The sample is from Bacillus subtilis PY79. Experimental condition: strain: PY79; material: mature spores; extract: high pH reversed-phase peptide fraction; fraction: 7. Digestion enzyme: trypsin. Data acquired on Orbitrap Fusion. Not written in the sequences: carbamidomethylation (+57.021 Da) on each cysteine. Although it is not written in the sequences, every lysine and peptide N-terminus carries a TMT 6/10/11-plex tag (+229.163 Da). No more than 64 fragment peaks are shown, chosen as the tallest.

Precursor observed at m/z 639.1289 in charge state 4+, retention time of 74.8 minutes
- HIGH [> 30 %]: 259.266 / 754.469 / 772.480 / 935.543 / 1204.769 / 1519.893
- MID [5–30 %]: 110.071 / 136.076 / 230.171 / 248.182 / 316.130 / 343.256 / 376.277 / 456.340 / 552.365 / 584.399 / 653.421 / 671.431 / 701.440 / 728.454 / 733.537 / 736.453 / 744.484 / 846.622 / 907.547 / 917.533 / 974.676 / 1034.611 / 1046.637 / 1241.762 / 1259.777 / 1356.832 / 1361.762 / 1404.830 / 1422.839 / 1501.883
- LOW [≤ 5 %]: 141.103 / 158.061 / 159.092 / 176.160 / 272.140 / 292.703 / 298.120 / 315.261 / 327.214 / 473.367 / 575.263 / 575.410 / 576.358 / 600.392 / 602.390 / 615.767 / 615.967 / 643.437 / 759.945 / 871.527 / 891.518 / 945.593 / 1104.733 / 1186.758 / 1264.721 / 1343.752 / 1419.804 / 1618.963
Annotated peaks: 1204.769 y6, 1519.893 y8, 935.543 b6, 754.469 b5-H2O, 772.480 b5, 136.076 Y immonium, 1422.839 y7, 230.171 cleaved tag, 1501.883 y8-H2O, 974.676 y4, 456.340 b2, 584.399 b3, 1034.611 b7, 376.277 y1, 846.622 y3, 917.533 b6-H2O, 733.537 y2, 671.431 b4, 907.547 a6, 343.256 b1, 1404.830 y7-H2O, 552.365 y5 2+, 316.130 int PW(diox), 653.421 b4-H2O, 728.454 int EQLK, 744.484 a5, 1186.758 y6-H2O, 1618.963 y9, 643.437 a4, 891.518 y10 2+, 315.261 a1, 159.092 W immonium
Suggested sequence: LLQSTYVPW(diox)TEQLKK - strong, 90%
Molecular formula: C110[13C]12H196N23[15N]3O32
Mass error: +1.7 ppm
Explained intensity: 73%
Taxon: Bacillus subtilis
Measured neutral mass: 2552.486 Da
Stretches of unproven order: none